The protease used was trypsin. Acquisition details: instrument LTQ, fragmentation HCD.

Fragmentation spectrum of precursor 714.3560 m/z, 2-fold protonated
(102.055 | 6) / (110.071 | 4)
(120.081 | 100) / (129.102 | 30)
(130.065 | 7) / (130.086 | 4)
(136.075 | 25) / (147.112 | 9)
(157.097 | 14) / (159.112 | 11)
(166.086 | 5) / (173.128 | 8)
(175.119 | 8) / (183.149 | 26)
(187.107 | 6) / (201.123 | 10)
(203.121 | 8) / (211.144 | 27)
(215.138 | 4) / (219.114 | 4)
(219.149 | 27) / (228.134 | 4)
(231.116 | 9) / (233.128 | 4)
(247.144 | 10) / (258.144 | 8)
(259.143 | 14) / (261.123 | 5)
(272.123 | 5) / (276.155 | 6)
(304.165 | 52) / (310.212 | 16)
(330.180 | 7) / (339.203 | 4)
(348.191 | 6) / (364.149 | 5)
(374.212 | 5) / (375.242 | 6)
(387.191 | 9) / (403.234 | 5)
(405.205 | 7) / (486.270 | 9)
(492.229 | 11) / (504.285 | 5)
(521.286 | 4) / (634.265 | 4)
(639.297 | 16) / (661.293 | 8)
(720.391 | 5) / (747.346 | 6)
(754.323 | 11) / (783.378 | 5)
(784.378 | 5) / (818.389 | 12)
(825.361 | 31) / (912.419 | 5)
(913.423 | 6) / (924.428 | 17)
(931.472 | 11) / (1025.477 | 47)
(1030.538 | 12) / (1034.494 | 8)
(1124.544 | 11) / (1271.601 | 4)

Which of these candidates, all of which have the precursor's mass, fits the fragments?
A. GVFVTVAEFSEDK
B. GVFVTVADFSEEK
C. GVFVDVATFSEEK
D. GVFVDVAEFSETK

It is B, GVFVTVADFSEEK.

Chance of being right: 99%
What each peak is: 120.081 (Imm-F), 304.165 (b3), 1025.477 (y9), 825.361 (y7), 129.102 (a2), 219.149 (VF-CO internal), 924.428 (y8), 639.297 (y5), 157.097 (b2), 1124.544 (y10), 754.323 (y6), 492.229 (y4), 201.123 (VT internal), 247.144 (VF internal), 486.270 (b5-H2O), 147.112 (y1), 387.191 (y3-H2O), 173.128 (VT-CO internal), 258.144 (y2-H2O), 330.180 (FVT-H2O internal), 102.055 (Imm-E), 276.155 (y2), 348.191 (FVT internal), 364.149 (FSE internal), 504.285 (b5), 403.234 (b4), 1271.601 (y11), 130.086 (y1-NH3)